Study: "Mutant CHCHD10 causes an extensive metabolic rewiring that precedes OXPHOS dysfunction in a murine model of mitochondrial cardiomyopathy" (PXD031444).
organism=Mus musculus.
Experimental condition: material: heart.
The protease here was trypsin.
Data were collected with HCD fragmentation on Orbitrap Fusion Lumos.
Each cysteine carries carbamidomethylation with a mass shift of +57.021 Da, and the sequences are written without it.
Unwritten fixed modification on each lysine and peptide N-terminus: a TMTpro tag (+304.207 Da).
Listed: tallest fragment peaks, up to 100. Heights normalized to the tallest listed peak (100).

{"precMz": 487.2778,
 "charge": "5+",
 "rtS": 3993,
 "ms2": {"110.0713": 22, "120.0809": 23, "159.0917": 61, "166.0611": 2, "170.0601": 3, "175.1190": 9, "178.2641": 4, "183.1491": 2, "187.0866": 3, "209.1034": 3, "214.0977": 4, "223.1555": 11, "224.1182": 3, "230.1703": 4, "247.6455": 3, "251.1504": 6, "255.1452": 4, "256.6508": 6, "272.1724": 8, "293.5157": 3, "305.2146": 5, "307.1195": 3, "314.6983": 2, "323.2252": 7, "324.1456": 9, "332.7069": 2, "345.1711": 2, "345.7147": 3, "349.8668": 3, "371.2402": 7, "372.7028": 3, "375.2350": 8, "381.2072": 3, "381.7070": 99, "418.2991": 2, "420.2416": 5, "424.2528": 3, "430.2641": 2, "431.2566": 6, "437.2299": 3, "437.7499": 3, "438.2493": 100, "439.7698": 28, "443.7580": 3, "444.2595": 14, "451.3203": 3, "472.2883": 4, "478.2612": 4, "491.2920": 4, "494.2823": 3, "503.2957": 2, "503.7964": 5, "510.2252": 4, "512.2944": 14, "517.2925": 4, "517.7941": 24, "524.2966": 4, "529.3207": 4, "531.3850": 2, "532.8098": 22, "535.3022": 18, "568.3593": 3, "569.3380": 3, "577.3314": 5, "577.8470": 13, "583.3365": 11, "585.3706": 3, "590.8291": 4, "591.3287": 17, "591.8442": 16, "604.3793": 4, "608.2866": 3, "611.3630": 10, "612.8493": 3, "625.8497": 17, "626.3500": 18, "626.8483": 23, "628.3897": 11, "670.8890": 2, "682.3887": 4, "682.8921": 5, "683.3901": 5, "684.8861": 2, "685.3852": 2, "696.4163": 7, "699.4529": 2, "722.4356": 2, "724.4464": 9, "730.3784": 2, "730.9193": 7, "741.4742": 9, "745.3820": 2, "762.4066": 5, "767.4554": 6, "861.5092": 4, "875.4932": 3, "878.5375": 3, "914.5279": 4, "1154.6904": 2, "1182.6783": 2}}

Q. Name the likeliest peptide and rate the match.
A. REGDLPPLWWHIVTRPR (almost certain, 99%)

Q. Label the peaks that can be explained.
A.
m/z 438.2493: b5++
m/z 381.7070: b4++
m/z 159.0917: immonium W
m/z 439.7698: y7++
m/z 626.8483: y9++ M+2
m/z 110.0713: immonium H
m/z 532.8098: y8++
m/z 535.3022: b7++
m/z 626.3500: y9++ M+1
m/z 625.8497: y9++
m/z 591.8442: b8++
m/z 512.2944: y4-NH3
m/z 628.3897: y5
m/z 583.3365: b8-NH3++
m/z 223.1555: internal HI-CO
m/z 611.3630: y5-NH3
m/z 175.1190: y1
m/z 324.1456: internal WH
m/z 741.4742: y6
m/z 724.4464: y6-NH3
m/z 272.1724: y2
m/z 371.2402: y6++
m/z 730.9193: y11++
m/z 256.6508: y4-NH3++
m/z 251.1504: internal HI
m/z 431.2566: y7-NH3++
m/z 683.3901: y10++ M+2
m/z 762.4066: b4
m/z 305.2146: intact tag
m/z 682.8921: y10++ M+1
m/z 255.1452: y2-NH3
m/z 529.3207: y4
m/z 682.3887: y10++
m/z 510.2252: internal WWH
m/z 861.5092: y7-NH3
m/z 524.2966: y8-NH3++
m/z 478.2612: b6-NH3++
m/z 878.5375: y7
m/z 293.5157: y7+++
m/z 437.2299: internal WHI
m/z 372.7028: b4-H2O++
m/z 875.4932: b5
m/z 1154.6904: a8
m/z 1182.6783: b8
m/z 314.6983: y5++
m/z 685.3852: b9++ M+1
m/z 684.8861: b9++
m/z 745.3820: b4-NH3

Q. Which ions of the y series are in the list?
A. y1, y2, y4, y5, y6, y7, y8, y9, y10 and y11.

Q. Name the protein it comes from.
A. NADH dehydrogenase [ubiquinone] 1 beta subcomplex subunit 9 (Ndufb9, Q9CQJ8), residues 159 to 175.

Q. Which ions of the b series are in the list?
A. b4, b5, b7, b8 and b9.